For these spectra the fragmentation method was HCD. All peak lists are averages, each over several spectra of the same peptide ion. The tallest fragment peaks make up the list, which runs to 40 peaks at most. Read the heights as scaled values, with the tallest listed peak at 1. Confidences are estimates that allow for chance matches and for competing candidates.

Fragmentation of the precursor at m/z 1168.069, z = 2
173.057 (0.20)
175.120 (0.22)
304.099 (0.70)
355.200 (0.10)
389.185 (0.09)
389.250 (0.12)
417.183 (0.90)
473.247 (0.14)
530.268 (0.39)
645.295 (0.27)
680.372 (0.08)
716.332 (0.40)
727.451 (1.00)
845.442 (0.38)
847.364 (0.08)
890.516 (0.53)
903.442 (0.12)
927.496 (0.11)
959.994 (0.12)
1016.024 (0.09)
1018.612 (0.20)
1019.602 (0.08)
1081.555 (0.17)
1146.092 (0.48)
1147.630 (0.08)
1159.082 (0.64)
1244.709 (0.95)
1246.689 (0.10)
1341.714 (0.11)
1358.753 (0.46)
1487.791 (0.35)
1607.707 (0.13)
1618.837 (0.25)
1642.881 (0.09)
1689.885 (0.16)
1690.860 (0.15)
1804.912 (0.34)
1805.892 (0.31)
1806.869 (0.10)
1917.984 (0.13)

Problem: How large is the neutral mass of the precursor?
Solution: Take the m/z, subtract 1.00728, multiply what remains by 2, and you get 2334.123 Da.

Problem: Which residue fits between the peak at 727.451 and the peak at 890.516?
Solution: The two peaks differ by 163.065; this matches tyrosine (Y), residue mass 163.063.

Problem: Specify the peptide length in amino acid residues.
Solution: 19 residues long.

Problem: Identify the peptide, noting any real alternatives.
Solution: EM(co2)LLDAMENPEKYPQLTIR
Match probability: 0.99

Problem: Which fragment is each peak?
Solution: {"y1": 175.12, "PEK internal": 355.20, "YPQ internal": 389.19, "y3": 389.25, "y6": 727.45, "y14++": 845.44, "y7": 890.52, "y8": 1018.61, "y8 isotope": 1019.60, "parent-H2O++": 1159.08, "y10": 1244.71, "y11-NH3": 1341.71, "y11": 1358.75, "y12": 1487.79, "y13": 1618.84, "y14": 1689.89, "y14 isotope": 1690.86, "y15": 1804.91, "y15 isotope": 1805.89, "y15 2nd isotope": 1806.87, "y16": 1917.98}